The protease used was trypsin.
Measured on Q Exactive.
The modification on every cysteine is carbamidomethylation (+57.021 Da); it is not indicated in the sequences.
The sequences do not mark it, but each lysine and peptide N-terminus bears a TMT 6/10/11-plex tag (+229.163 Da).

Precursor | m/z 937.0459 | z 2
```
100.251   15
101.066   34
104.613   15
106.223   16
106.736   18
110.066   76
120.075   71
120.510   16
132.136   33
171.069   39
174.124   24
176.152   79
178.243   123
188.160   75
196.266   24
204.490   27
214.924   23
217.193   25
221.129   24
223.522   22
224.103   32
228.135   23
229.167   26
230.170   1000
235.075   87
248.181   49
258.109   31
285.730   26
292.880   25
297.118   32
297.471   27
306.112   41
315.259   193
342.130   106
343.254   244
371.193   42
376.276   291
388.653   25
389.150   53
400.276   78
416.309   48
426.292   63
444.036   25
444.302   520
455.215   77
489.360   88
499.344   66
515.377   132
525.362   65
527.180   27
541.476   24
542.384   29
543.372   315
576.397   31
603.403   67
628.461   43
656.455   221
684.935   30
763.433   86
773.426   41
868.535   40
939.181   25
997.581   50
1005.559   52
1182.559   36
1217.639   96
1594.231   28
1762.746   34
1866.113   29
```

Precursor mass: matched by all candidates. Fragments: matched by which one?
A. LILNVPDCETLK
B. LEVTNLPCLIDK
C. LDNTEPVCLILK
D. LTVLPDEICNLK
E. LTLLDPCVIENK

Selected: D, LTVLPDEICNLK.

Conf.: 99%
Annotation: 228.135: int(NL), 230.170: tag ion, 315.259: a1, 342.130: int(PDE), 343.254: b1, 376.276: y1, 416.309: a2, 426.292: b2-H2O, 444.302: b2, 455.215: int(LPDE), 489.360: y2, 515.377: a3, 525.362: b3-H2O, 543.372: b3, 603.403: y3, 628.461: a4, 656.455: b4, 763.433: y4, 868.535: b6, 997.581: b7, 1005.559: y6, 1217.639: y8